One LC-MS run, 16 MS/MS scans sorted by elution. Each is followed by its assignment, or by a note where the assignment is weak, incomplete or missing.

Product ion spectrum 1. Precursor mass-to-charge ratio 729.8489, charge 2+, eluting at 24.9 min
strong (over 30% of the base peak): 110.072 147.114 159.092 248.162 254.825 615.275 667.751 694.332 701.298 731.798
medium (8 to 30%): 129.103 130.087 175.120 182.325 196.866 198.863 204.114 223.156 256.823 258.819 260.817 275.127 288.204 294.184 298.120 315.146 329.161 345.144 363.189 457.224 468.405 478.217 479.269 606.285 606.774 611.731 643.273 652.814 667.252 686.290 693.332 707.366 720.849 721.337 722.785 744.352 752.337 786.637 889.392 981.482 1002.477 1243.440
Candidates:
1. AAWQIHHHN(+0.98)DTK (0.99)
Mods: deamidation on N9 | Calculated mass: 1457.6800 Da | Matched intensity: 52% | Organism: Candida albicans
Labelled peaks:
- 159.092: imm W
- 694.332: y11^2+
- 110.072: imm H
- 248.162: y2
- 615.275: y5
- 147.114: y1
- 363.189: y3
- 129.103: y1-H2O
- 752.337: y6
- 478.217: y4
- 315.146: internal WQ
- 275.127: internal HH
- 720.849: precursor-H2O^2+
- 130.087: y1-NH3
- 707.366: b6
- 1002.477: y8
- 889.392: y7
- 981.482: b8
- 457.224: b4
- 329.161: b3
- 721.337: precursor-NH3^2+

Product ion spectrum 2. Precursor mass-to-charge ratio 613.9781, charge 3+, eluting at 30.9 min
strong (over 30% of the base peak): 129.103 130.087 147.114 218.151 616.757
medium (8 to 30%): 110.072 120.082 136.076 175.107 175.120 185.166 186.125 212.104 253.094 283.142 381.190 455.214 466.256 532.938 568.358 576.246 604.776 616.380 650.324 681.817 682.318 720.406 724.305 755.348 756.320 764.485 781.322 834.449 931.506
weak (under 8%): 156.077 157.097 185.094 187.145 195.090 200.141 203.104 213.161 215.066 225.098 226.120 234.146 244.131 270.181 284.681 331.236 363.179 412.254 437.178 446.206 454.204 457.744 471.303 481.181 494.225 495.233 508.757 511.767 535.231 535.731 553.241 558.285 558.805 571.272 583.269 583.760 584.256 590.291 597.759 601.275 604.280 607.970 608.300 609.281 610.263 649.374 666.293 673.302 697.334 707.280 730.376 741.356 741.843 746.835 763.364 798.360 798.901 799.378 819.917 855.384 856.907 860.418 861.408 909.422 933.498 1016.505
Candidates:
1. KDHGGNN(+0.98)GKPNAGNFIAK (0.90)
2. KDHGGN(+0.98)NGKPNAGNFIAK (0.05)
Mods: deamidation on N7 | Calculated mass: 1838.9024 Da | Matched intensity: 55% | Organism: Candida albicans
Labelled peaks (first sequence):
- 129.103: y1-H2O
- 130.087: y1-NH3
- 218.151: y2
- 147.114: y1
- 931.506: y9
- 120.082: imm F
- 110.072: imm H
- 466.256: y9^2+
- 724.305: b7
- 834.449: y8
- 682.318: b14^2+ M+1
- 720.406: y7
- 755.348: b15^2+
- 532.938: y16^3+
- 681.817: b14^2+
- 283.142: internal PNA
- 381.190: b3
- 455.214: b9^2+
- 781.322: b8
- 609.281: b6
- 909.422: b9
- 649.374: y6
- 244.131: b2
- 601.275: internal PNAGNF
- 200.141: y2-H2O
- 746.835: b15-NH3^2+
- 730.376: y15^2+
- 608.300: precursor-NH3^3+
- 495.233: b5
- 363.179: b3-H2O
- 331.236: y3
- 798.901: y16^2+
- 226.120: b2-H2O
- 457.744: y9-NH3^2+
- 673.302: b14-NH3^2+
- 454.204: internal PNAGN
- 446.206: b9-H2O^2+
- 707.280: b7-NH3
- 607.970: precursor-H2O^3+

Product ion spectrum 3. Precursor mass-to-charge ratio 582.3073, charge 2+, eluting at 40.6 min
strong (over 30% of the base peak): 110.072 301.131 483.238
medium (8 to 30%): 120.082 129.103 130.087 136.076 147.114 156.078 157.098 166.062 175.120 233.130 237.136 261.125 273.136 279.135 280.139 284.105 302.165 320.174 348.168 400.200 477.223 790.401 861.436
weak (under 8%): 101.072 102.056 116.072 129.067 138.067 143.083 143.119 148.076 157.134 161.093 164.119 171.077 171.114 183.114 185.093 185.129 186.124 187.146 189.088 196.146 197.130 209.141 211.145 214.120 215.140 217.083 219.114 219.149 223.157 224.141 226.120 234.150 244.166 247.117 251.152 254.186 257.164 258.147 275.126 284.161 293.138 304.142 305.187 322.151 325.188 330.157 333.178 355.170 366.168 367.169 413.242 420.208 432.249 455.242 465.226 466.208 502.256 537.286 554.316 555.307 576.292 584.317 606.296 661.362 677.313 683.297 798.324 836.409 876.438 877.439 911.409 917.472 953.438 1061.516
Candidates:
1. STIALEQDASK via the M+1 peak (0.90)
Mods: none | Calculated mass: 1161.5877 Da | Matched intensity: 14% | Organism: Candida albicans
Labelled peaks:
- 129.103: y1-H2O
- 147.114: y1
- 861.436: y8
- 790.401: y7
- 130.087: y1-NH3
- 284.161: b3-H2O
- 101.072: imm Q
- 189.088: b2
- 330.157: y6-H2O^2+
- 677.313: y6
- 102.056: imm E
- 171.077: b2-H2O
- 161.093: a2
- 234.150: y2
- 305.187: y3
- 420.208: y4

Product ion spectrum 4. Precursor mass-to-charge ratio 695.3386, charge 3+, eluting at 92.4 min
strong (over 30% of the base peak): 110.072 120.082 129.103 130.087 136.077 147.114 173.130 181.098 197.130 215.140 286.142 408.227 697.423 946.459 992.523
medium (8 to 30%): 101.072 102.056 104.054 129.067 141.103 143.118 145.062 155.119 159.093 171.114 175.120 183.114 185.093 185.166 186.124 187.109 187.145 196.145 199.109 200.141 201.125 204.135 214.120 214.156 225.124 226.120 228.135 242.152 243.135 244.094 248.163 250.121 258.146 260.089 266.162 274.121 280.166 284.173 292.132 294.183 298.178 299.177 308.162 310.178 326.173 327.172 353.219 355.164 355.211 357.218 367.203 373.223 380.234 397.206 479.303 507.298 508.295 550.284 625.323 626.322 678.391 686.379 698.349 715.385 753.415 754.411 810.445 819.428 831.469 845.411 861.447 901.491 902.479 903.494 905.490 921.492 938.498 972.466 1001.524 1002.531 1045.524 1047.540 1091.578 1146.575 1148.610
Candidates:
1. SGDFSKEETLQHVLDSYK via the M+1 peak (0.45)
2. SGDFSKEETLQ(+0.98)HVLDSYK (0.05)
3. another sequence or form (0.50)
Labelled peaks (first sequence):
- 120.082: imm F
- 110.072: imm H
- 136.077: imm Y
- 129.103: y1-H2O
- 147.114: y1
- 130.087: y1-NH3
- 101.072: imm Q
- 102.056: imm E
- 626.322: y5 M+1
- 260.089: b3
- 625.323: y5
- 861.447: y7
- 199.109: y3^2+
- 145.062: b2
- 310.178: y2

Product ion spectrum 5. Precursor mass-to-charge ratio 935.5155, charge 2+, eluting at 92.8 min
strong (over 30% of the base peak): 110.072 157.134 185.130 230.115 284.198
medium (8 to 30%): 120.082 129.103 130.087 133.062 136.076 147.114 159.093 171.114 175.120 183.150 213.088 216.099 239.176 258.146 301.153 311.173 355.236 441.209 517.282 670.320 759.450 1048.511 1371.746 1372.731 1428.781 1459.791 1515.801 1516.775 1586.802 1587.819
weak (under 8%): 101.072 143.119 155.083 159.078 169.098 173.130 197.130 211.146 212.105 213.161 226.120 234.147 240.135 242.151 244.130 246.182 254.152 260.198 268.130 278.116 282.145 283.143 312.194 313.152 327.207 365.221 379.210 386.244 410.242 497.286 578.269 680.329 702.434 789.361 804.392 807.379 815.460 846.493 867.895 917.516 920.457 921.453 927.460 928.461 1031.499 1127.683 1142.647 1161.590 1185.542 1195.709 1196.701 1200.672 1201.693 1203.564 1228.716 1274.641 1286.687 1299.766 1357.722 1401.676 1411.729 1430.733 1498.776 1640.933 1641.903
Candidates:
1. AIVASGPLIQLHPNTQPN (0.99)
Mods: none | Calculated mass: 1869.0108 Da | Matched intensity: 54% | Organism: Candida albicans
Labelled peaks:
- 230.115: y2
- 185.130: b2
- 284.198: b3
- 157.134: a2
- 110.072: imm H
- 670.320: y6
- 171.114: internal VA
- 441.209: y4-H2O
- 1515.801: y14
- 1371.746: y12
- 133.062: y1
- 355.236: b4
- 183.150: internal PL-CO
- 216.099: internal NT
- 258.146: internal VAS
- 213.088: y2-NH3
- 807.379: y7
- 1031.499: y9-NH3
- 143.119: internal VA-CO
- 226.120: internal QP
- 702.434: internal PLIQLH
- 212.105: y2-H2O
- 240.135: internal VAS-H2O
- 242.151: internal IQ
- 159.078: internal AS
- 921.453: y8 M+1
- 920.457: y8
- 211.146: internal PL
- 1640.933: b16
- 213.161: internal IV
- 379.210: internal QLH
- 1411.729: y13-NH3
- 789.361: y7-H2O
- 313.152: internal PNT
- 101.072: imm Q
- 1498.776: y14-NH3
- 155.083: internal GP

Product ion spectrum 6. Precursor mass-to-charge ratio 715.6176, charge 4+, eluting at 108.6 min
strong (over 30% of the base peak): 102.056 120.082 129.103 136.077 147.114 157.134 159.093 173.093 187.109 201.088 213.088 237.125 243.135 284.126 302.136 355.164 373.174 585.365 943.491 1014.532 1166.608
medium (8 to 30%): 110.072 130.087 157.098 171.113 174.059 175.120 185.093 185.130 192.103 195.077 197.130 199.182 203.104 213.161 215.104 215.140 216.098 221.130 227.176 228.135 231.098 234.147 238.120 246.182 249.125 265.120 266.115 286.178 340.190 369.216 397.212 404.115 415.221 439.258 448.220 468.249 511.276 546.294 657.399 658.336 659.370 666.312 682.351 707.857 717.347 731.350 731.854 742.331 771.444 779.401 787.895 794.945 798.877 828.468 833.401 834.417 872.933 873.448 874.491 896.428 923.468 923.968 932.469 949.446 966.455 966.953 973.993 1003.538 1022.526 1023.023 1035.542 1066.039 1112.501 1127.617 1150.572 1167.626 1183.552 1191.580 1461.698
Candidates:
1. AETAILESPTTGIISSHDYTLFHQAR via the M+1 peak (0.99)
Mods: none | Calculated mass: 2857.4246 Da | Matched intensity: 32% | Organism: Candida albicans
Labelled peaks:
- 284.126: b3-H2O
- 136.077: imm Y
- 302.136: b3
- 173.093: a2
- 120.082: imm F
- 201.088: b2
- 355.164: b4-H2O
- 102.056: imm E
- 373.174: b4
- 923.968: y16^2+ M+1
- 1023.023: y18^2+ M+1
- 787.895: y13^2+
- 923.468: y16^2+
- 175.120: y1
- 110.072: imm H
- 731.854: y12^2+ M+1
- 1022.526: y18^2+
- 731.350: y12^2+
- 1066.039: y19^2+
- 286.178: internal TAI
- 511.276: y4
- 468.249: b5-H2O
- 1461.698: y12
- 1035.542: y8
- 973.993: y17^2+
- 415.221: internal ETAI
- 1150.572: y9

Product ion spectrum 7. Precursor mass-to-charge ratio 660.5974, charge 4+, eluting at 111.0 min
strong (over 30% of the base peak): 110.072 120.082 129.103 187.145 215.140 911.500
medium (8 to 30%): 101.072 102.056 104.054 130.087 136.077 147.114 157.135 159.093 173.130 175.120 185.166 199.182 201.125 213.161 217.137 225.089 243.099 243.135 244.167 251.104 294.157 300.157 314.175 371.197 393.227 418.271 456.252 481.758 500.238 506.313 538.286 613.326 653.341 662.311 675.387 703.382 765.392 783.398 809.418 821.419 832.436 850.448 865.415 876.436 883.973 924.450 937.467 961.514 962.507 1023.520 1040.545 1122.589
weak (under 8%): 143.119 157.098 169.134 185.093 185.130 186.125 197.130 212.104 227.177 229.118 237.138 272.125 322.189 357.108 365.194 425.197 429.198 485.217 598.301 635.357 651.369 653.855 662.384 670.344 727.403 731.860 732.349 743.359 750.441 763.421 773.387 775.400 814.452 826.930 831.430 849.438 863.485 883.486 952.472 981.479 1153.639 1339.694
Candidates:
1. VLGVHMLINDGQTHVVDSSELAFR via the M+2 peak (0.98)
Mods: none | Calculated mass: 2636.3381 Da | Matched intensity: 28% | Organism: Candida albicans
Labelled peaks:
- 110.072: imm H
- 120.082: imm F
- 185.166: a2
- 175.120: y1
- 456.252: internal LIND
- 1023.520: y9
- 809.418: y7
- 506.313: b5
- 393.227: y3
- 101.072: imm Q
- 102.056: imm E
- 314.175: internal VVD
- 104.054: imm M
- 294.157: internal GVH
- 538.286: b10-NH3^2+
- 213.161: b2
- 1122.589: y10
- 924.450: y8
- 635.357: y5
- 750.441: b7
- 322.189: y2
- 773.387: y14^2+
- 425.197: internal GVHM

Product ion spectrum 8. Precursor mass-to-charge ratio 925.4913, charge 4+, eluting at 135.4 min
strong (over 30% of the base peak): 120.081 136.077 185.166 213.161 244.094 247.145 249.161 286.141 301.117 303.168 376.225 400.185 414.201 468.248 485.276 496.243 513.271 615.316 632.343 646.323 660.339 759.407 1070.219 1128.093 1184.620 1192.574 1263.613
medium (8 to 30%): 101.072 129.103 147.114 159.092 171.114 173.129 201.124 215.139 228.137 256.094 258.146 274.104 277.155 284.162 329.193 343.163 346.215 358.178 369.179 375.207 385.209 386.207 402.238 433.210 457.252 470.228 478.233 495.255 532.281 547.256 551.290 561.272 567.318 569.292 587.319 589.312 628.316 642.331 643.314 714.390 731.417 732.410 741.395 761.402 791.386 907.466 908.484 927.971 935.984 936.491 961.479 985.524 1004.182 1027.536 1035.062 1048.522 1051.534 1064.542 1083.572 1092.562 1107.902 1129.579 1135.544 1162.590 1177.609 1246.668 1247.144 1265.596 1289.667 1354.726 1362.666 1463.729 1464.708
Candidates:
1. VLYLGAASGTSVSHVADVVGPEGLVYAVEFSHRPGR via the M+2 peak (0.90)
Mods: none | Calculated mass: 3695.9060 Da | Matched intensity: 28% | Organism: Candida albicans
Labelled peaks:
- 136.077: imm Y
- 213.161: b2
- 185.166: a2
- 286.141: internal VAD
- 120.081: imm F
- 1070.219: y32^3+
- 376.225: b3
- 1128.093: y21^2+
- 303.168: y5-NH3^2+
- 1027.536: y30^3+
- 936.491: y17^2+ M+1
- 1289.667: y24^2+
- 935.984: y17^2+
- 1083.572: y20-H2O^2+
- 985.524: y18^2+
- 1035.062: y19^2+
- 907.466: y16^2+
- 1177.609: y22^2+
- 1107.902: y33^3+
- 385.209: internal VADV
- 569.292: y10-H2O^2+
- 1092.562: y20^2+
- 329.193: y3

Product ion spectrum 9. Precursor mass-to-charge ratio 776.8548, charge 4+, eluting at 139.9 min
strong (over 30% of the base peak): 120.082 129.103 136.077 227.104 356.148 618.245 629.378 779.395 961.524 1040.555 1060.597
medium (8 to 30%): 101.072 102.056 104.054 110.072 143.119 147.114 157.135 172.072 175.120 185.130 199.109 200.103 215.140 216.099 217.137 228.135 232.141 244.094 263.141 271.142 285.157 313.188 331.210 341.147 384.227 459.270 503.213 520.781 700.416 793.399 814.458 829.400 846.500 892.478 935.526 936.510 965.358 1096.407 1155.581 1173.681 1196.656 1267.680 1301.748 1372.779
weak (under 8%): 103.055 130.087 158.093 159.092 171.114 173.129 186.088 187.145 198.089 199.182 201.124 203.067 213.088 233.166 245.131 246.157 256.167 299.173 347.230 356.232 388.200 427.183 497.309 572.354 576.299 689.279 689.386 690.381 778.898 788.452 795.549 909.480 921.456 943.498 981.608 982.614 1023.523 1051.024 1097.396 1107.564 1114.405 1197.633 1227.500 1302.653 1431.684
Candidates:
1. SDNSGGSYGGTMIFAPEEFDPENAGLQVGR via the M+2 peak (0.99)
Mods: none | Calculated mass: 3101.3673 Da | Matched intensity: 47% | Organism: Candida albicans
Labelled peaks:
- 120.082: imm F
- 1040.555: y10
- 629.378: y6
- 618.245: internal PEEFD
- 356.148: internal PEE
- 136.077: imm Y
- 814.458: y8
- 104.054: imm M
- 459.270: y4
- 175.120: y1
- 700.416: y7
- 232.141: y2
- 331.210: y3
- 285.157: internal QVG
- 520.781: y10^2+
- 102.056: imm E
- 341.147: internal PEN
- 1155.581: y11
- 829.400: y15^2+
- 101.072: imm Q
- 1096.407: b12-H2O
- 216.099: internal GGT
- 965.358: b11-H2O
- 503.213: internal PEEF
- 572.354: y5
- 158.093: y1-NH3
- 1023.523: y10-NH3
- 943.498: y9
- 198.089: internal GGT-H2O
- 1227.500: b13
- 1097.396: b12-NH3
- 1302.653: y12
- 203.067: b2
- 1431.684: y13
- 299.173: internal GLQ
- 427.183: internal APEE

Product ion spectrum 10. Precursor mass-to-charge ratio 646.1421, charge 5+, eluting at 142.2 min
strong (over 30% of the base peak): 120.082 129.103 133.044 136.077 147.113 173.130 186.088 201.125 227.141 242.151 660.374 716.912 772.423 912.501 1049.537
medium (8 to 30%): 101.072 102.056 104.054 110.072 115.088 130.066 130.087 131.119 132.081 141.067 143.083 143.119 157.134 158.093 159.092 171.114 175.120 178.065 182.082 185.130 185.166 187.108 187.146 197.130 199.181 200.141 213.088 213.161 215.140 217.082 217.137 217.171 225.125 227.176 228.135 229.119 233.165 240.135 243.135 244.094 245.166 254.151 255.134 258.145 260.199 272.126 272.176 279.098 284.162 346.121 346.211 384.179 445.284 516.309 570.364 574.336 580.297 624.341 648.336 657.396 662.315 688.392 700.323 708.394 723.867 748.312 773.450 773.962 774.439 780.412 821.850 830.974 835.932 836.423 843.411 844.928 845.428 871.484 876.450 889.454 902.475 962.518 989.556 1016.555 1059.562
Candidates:
1. LEKLDDELC(+57.02)NAVYDLIGGRPQHITQVAR via the M+3 peak (0.85)
2. another sequence or form (0.15)
Mods: carbamidomethylation on C9 | Calculated mass: 3222.6455 Da | Matched intensity: 28% | Organism: Candida albicans
Labelled peaks:
- 136.077: imm Y
- 660.374: y12^2+
- 912.501: y16^2+
- 716.912: y13^2+
- 133.044: imm C(cam)
- 110.072: imm H
- 101.072: imm Q
- 215.140: a2
- 830.974: y15^2+
- 102.056: imm E
- 773.450: y14^2+
- 175.120: y1
- 225.125: b2-H2O
- 243.135: b2
- 843.411: b7
- 158.093: y1-NH3
- 346.121: internal C(+57.02)NA
- 228.135: internal IGG
- 574.336: y5
- 708.394: y13-NH3^2+

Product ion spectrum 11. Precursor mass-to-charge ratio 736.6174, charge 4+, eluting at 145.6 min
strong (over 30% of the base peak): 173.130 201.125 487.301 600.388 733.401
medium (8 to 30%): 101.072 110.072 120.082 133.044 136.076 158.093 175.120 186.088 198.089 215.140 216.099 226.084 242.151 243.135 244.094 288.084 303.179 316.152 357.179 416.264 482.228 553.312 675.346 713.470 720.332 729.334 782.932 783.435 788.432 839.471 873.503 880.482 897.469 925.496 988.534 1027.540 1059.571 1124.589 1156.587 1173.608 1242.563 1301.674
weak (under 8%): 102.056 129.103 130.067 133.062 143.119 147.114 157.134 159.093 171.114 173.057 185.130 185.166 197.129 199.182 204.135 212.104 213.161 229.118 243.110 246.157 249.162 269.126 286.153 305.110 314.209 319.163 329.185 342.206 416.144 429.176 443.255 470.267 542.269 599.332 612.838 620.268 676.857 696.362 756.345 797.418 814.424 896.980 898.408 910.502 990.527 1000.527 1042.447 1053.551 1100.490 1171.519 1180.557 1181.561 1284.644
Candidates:
1. SLDMLGMHGSAAANTAIQNADC(+57.02)IIALGAR via the M+1 peak (0.99)
Mods: carbamidomethylation on C22 | Calculated mass: 2941.4208 Da | Matched intensity: 54% | Organism: Candida albicans
Labelled peaks:
- 173.130: a2
- 201.125: b2
- 600.388: y6
- 487.301: y5
- 303.179: y3
- 988.534: y9
- 1173.608: y11
- 1156.587: y11-NH3
- 316.152: b3
- 175.120: y1
- 416.264: y4
- 873.503: y8
- 101.072: imm Q
- 713.470: y7
- 198.089: internal NT-H2O
- 242.151: internal IQ
- 1059.571: y10
- 158.093: y1-NH3
- 720.332: b15-H2O^2+
- 1242.563: b13
- 110.072: imm H
- 186.088: internal AN
- 216.099: internal NT
- 133.044: imm C(cam)
- 729.334: b15^2+
- 1301.674: y12
- 143.119: internal LG-CO
- 229.118: internal LD
- 1171.519: b12
- 542.269: b5-H2O
- 243.110: internal QN
- 157.134: internal AI-CO
- 286.153: y3-NH3
- 171.114: internal LG
- 1284.644: y12-NH3
- 185.130: internal AI
- 429.176: internal QNAD
- 756.345: b16-NH3^2+
- 1100.490: b11
- 246.157: y2

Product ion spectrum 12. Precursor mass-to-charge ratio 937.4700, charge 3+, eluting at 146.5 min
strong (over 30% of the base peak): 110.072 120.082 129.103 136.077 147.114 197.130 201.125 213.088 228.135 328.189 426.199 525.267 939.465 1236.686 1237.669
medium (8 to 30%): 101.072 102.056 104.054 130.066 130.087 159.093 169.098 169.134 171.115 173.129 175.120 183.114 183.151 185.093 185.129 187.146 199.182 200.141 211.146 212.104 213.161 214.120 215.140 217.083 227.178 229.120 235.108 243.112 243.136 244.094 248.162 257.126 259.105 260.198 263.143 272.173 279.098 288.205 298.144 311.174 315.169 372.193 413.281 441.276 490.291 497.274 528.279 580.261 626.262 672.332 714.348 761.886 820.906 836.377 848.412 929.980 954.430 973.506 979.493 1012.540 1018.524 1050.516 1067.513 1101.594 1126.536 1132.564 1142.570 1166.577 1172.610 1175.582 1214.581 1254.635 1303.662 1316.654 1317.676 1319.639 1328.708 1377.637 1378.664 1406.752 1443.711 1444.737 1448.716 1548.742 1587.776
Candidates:
1. GSNLQQVTLYDFPDVNNEWVIETK via the M+1 peak (0.55)
2. another sequence or form (0.45)
Labelled peaks:
- 120.082: imm F
- 136.077: imm Y
- 129.103: y1-H2O
- 147.114: y1
- 1443.711: y12
- 159.093: imm W
- 248.162: y2
- 130.087: y1-NH3
- 1132.564: y9
- 101.072: imm Q
- 490.291: y4
- 1018.524: y8
- 259.105: b3
- 102.056: imm E
- 372.193: b4

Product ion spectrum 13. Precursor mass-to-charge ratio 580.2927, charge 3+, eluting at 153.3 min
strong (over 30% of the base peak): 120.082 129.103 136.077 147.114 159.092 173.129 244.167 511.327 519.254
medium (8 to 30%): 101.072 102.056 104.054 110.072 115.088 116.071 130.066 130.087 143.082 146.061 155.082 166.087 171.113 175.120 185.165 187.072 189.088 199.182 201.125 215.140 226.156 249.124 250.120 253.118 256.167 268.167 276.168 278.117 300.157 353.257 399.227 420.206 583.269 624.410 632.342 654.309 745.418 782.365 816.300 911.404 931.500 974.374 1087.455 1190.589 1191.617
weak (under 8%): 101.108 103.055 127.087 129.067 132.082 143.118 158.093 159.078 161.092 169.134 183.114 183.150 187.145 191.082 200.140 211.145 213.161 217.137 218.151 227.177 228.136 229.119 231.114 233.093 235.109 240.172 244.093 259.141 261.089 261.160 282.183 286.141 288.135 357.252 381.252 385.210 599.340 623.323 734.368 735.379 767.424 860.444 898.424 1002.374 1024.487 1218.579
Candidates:
1. NYSEWNWILPGIPK and a sodium ion in place of a proton (+21.982 Da), position not fixed by the fragments (0.90)
Organism: Candida albicans
Labelled peaks:
- 244.167: y2
- 136.077: imm Y
- 159.092: imm W
- 129.103: y1-H2O
- 511.327: y5
- 147.114: y1
- 250.120: a2
- 130.087: y1-NH3
- 816.300: b6
- 226.156: y2-H2O
- 268.167: internal LPG
- 624.410: y6
- 278.117: b2
- 256.167: y5^2+
- 1002.374: b7
- 381.252: internal ILPG
- 101.108: imm K
- 261.089: b2-NH3
- 357.252: y3

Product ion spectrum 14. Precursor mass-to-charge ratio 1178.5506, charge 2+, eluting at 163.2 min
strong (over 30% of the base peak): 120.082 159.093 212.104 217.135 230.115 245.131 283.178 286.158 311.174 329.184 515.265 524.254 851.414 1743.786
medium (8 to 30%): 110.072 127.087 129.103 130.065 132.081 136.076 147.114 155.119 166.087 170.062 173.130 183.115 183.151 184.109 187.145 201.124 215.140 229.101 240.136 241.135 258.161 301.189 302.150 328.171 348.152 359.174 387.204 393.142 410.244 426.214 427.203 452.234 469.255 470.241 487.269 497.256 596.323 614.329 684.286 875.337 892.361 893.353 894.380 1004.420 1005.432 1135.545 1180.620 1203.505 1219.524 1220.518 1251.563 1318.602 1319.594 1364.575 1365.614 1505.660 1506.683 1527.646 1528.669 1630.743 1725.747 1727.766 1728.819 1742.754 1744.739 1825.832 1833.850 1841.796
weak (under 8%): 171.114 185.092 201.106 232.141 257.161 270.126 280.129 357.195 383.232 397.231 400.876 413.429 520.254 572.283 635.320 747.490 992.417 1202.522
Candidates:
1. AGTVWVNTYNDFHPMVPFGGF (0.99)
Mods: none | Calculated mass: 2355.0783 Da | Matched intensity: 57% | Organism: Candida albicans
Labelled peaks:
- 524.254: y5
- 212.104: b3-H2O
- 159.093: imm W
- 230.115: b3
- 311.174: b4-H2O
- 217.135: internal PF-CO
- 286.158: internal VW
- 120.082: imm F
- 515.265: b5
- 329.184: b4
- 245.131: internal PF
- 851.414: y8
- 136.076: imm Y
- 1742.754: y15
- 258.161: internal VW-CO
- 487.269: a5
- 497.256: b5-H2O
- 596.323: b6-H2O
- 1841.796: y16
- 110.072: imm H
- 614.329: b6
- 1505.660: b13
- 301.189: a4
- 427.203: y4
- 302.150: internal PFG
- 173.130: internal TV-CO
- 1527.646: y13
- 166.087: y1
- 359.174: internal PFGG
- 201.124: internal TV
- 183.115: internal TV-H2O
- 229.101: internal PM
- 1135.545: y10
- 393.142: internal YND
- 387.204: internal TVW
- 1725.747: y15-NH3
- 328.171: internal PMV
- 280.129: y3
- 201.106: internal PM-CO

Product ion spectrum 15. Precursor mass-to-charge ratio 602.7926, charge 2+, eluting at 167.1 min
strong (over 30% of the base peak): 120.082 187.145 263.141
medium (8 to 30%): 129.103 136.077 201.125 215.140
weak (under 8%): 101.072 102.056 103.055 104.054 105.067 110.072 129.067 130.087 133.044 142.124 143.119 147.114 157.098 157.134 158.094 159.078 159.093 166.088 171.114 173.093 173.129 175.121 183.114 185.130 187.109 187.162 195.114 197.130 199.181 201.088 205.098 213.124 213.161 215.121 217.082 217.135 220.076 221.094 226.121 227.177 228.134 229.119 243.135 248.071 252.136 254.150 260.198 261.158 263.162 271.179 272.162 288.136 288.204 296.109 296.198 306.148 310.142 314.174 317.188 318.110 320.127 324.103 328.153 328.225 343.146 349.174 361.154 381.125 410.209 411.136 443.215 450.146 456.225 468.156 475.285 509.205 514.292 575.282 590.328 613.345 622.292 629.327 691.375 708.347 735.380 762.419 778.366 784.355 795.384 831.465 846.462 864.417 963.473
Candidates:
1. TLLSC(+57.02)YGFPF (0.98)
Mods: carbamidomethylation on C5 | Calculated mass: 1203.5634 Da | Matched intensity: 58% | Organism: Candida albicans
Labelled peaks:
- 263.141: y2
- 120.082: imm F
- 187.145: a2
- 215.140: b2
- 136.077: imm Y
- 201.125: internal LS
- 173.129: internal LS-CO
- 133.044: imm C(cam)
- 248.071: internal SC(+57.02)
- 381.125: internal C(+57.02)YG
- 183.114: internal LS-H2O
- 296.109: internal C(+57.02)Y-CO
- 199.181: internal LL-CO
- 328.225: b3
- 410.209: y3
- 343.146: internal LSC(+57.02)-H2O
- 197.130: b2-H2O
- 227.177: internal LL
- 468.156: internal SC(+57.02)YG
- 324.103: internal C(+57.02)Y
- 221.094: internal YG
- 166.088: y1
- 220.076: internal SC(+57.02)-CO
- 411.136: internal SC(+57.02)Y
- 361.154: internal LSC(+57.02)
- 205.098: internal GF

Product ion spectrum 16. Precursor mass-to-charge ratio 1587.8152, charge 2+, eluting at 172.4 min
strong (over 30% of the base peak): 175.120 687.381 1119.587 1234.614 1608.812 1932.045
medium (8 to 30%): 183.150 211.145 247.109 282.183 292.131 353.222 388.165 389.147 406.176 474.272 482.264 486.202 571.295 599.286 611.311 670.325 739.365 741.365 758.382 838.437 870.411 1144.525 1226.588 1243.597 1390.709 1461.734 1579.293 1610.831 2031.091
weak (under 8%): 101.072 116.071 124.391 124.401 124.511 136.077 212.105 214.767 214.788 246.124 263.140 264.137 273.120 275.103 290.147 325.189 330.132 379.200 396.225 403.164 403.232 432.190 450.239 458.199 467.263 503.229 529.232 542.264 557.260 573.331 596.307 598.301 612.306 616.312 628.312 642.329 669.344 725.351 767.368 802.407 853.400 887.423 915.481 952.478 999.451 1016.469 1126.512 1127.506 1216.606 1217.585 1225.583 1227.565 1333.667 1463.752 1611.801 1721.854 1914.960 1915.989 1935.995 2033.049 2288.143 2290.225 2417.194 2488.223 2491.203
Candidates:
1. QYNPLAAEEQVPLIFAGVN(+0.98)GFLDNVALDR (0.99)
Mods: deamidation on N19 | Calculated mass: 3173.6033 Da | Matched intensity: 80% | Organism: Candida albicans
Labelled peaks:
- 1119.587: y10
- 1932.045: y18
- 687.381: y6
- 1234.614: y11
- 1608.812: y15
- 175.120: y1
- 670.325: b6-NH3
- 599.286: b5-NH3
- 1461.734: y14
- 1390.709: y13
- 486.202: b4-NH3
- 741.365: b7-NH3
- 406.176: b3
- 389.147: b3-NH3
- 474.272: y4
- 758.382: b7
- 183.150: internal PL-CO
- 282.183: internal PLA
- 1226.588: b11-NH3
- 2031.091: y19
- 292.131: b2
- 211.145: internal PL
- 388.165: b3-H2O
- 1243.597: b11
- 482.264: internal PLAAE
- 1144.525: b10
- 353.222: internal PLAA
- 1579.293: precursor-NH3^2+
- 870.411: b8-NH3
- 325.189: internal NPL
- 1721.854: y16
- 616.312: b5
- 403.232: y3
- 1217.585: y11-NH3
- 802.407: y7
- 887.423: b8
- 396.225: internal NPLA
- 1016.469: b9
- 275.103: b2-NH3
- 290.147: y2
- 1914.960: y18-NH3
- 1225.583: b11-H2O
- 136.077: imm Y
- 1127.506: b10-NH3
- 2417.194: y22
- 101.072: a1
- 1126.512: b10-H2O
- 212.105: internal NP
- 1333.667: y12
- 598.301: b5-H2O
- 915.481: y8
- 669.344: b6-H2O
- 573.331: y5
- 1216.606: y11-H2O
- 2488.223: b23
- 503.229: b4
- 330.132: internal AEE
- 273.120: y2-NH3
- 264.137: a2
- 999.451: b9-NH3

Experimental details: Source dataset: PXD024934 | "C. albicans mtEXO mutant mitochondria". The sample was taken from Candida albicans. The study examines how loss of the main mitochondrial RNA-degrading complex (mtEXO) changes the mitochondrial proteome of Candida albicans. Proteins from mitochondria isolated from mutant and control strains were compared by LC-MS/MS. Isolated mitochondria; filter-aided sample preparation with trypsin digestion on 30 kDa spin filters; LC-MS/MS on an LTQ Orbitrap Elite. Conditions of this sample: material: isolated mitochondria; extract: FASP trypsin digest. Protein digestion was performed with trypsin. Mass spectrometer LTQ Orbitrap Elite, fragmentation HCD.